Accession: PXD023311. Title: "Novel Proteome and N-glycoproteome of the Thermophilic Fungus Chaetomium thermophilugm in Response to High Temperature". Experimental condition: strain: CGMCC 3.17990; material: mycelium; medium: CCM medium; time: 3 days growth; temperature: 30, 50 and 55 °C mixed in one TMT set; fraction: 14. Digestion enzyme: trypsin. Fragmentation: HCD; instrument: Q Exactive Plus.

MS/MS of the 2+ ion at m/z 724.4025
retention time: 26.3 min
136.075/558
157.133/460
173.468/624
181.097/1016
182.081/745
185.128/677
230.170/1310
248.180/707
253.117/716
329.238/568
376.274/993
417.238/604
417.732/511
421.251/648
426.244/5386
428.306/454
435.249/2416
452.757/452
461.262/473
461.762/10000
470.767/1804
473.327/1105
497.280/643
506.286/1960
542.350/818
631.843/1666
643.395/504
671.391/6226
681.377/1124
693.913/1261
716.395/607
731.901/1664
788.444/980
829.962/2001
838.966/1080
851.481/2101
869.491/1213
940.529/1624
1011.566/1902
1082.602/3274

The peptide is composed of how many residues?
It has 12 residues.

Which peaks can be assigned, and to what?
ion	m/z
y1	182.08
y2	253.12
b1	329.24
b2	428.31
b3	542.35
b4	671.39
b6	869.49
b7	940.53
b8	1011.57
b9	1082.60
b6-H2O	851.48
a4	643.40
Y immonium	136.08
tag ion	230.17

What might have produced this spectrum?
[TMT6plex]-VVNEPTAAALAY
Confidence: 0.99

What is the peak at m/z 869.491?
m/z 869.491, ion b6, the first 6 residues (VVNEPT), charge 1+.

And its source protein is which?
Iron-sulfur cluster biogenesis chaperone, mitochondrial (CTHT_0033740, G0S5V3, Chaetomium thermophilum), residues 207 to 218.

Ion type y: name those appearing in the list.
y1 and y2.